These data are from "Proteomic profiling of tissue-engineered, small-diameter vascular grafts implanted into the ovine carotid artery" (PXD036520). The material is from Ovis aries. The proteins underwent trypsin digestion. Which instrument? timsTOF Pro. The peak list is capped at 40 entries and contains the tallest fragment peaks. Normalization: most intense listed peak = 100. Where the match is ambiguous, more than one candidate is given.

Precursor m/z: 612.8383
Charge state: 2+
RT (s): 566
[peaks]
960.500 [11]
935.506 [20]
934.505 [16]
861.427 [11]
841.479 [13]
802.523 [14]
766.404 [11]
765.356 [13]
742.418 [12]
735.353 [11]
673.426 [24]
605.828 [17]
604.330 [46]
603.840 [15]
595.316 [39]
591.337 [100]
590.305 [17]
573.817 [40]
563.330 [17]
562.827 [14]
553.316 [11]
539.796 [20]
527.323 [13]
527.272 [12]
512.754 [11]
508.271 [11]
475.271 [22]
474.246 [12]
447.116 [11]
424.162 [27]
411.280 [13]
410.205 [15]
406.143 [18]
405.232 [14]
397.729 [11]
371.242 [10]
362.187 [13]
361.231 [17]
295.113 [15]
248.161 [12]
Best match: (carb)-GHGEKVAAALTK
Confidence: 0.85
Other candidates: nothing close
Molecular formula: C52H89N17O17
Monoisotopic mass: 1223.6622 Da
Mass error: -0.2 ppm
Order not shown by the fragments: H2-G3, V6-L10
Fragment matches: 604.33 precursor-NH3^2+, 424.16 b(4), 673.43 y(7), 539.80 b(11)^2+, 406.14 b(4)-H2O, 563.33 y(11)^2+ isotope, 603.84 precursor-H2O^2+, 295.11 b(3), 562.83 y(11)^2+, 248.16 y(2), 960.50 b(10)-NH3